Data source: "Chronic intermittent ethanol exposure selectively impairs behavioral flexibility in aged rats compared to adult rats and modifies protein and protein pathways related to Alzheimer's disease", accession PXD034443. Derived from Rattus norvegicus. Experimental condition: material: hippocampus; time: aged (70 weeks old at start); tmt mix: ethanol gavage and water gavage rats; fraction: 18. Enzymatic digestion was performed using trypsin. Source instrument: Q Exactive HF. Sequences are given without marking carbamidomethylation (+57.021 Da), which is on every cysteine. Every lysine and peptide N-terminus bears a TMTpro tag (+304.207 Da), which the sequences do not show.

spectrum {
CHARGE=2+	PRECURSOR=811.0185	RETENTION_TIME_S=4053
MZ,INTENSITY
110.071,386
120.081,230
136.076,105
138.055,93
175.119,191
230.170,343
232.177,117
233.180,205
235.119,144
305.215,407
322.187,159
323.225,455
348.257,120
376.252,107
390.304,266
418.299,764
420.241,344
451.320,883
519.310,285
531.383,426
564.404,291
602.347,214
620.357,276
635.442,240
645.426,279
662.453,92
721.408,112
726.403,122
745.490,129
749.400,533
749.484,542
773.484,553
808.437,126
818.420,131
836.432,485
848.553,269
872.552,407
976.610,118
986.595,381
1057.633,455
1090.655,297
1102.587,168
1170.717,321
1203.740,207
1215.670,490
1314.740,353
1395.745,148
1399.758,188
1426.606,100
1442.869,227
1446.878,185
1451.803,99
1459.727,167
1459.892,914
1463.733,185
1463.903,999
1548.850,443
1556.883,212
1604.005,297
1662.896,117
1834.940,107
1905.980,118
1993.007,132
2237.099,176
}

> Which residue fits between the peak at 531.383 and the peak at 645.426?
The gap comes to 114.043. The residue that fits is asparagine (N), residue mass 114.043.

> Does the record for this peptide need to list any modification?
Negative.

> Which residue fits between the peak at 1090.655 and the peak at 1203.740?
Here the gap is 113.085, a match for leucine or isoleucine (L/I) with its residue mass of 113.084.

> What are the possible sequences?
LINQVNAIK - 0.99

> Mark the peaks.
305.215 [tag ion], 390.304 [a1], 418.299 [b1], 451.320 [y1], 531.383 [b2], 564.404 [y2], 635.442 [y3], 645.426 [b3], 745.490 [a4], 749.484 [y4], 773.484 [b4], 848.553 [y5], 872.552 [b5], 976.610 [y6], 986.595 [b6], 1057.633 [b7], 1090.655 [y7], 1170.717 [b8], 1203.740 [y8]